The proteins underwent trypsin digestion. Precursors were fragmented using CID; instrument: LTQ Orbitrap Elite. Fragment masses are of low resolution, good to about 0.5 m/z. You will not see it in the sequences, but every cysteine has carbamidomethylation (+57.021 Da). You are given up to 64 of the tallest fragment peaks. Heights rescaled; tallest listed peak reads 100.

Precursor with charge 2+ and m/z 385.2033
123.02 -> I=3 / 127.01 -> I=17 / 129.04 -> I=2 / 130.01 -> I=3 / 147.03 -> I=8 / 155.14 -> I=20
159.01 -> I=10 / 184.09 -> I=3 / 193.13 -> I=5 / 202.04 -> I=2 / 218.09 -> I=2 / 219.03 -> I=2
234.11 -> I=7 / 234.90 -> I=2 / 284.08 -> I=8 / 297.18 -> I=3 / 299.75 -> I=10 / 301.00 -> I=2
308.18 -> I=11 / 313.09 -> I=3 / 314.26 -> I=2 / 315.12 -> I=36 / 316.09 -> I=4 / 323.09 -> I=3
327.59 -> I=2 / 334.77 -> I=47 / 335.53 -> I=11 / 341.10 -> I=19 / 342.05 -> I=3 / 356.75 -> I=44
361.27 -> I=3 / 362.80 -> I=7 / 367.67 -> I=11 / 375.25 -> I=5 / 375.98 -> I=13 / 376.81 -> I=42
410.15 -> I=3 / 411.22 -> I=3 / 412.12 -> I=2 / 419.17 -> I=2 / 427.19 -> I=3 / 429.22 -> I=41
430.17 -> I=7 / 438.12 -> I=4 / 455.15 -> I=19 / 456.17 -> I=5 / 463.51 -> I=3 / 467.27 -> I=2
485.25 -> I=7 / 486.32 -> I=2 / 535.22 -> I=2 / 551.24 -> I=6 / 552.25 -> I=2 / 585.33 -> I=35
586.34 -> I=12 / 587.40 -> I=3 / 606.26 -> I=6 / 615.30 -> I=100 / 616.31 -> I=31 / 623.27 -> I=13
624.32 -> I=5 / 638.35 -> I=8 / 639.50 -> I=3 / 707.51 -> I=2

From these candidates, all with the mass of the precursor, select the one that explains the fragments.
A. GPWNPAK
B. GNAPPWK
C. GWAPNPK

GPWNPAK (A). Count of matched b and y ions: 12 for A, 5 for B and 6 for C.

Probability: 0.99
Peak annotations:
m/z 127.01: a2
m/z 129.04: y1-H2O
m/z 130.01: y1-NH3
m/z 147.03: y1
m/z 155.14: b2
m/z 159.01: W immonium
m/z 218.09: y2
m/z 297.18: y3-H2O
m/z 308.18: y5²⁺
m/z 313.09: a3
m/z 315.12: y3
m/z 323.09: b3-H2O
m/z 341.10: b3
m/z 356.75: y6²⁺
m/z 375.98: precursor-H2O²⁺
m/z 411.22: y4-H2O
m/z 427.19: a4
m/z 429.22: y4
m/z 430.17: y4 M+1
m/z 438.12: b4-NH3
m/z 455.15: b4
m/z 456.17: b4 M+1
m/z 535.22: b5-NH3
m/z 552.25: b5
m/z 606.26: b6-NH3
m/z 615.30: y5
m/z 616.31: y5 M+1
m/z 623.27: b6
m/z 624.32: b6 M+1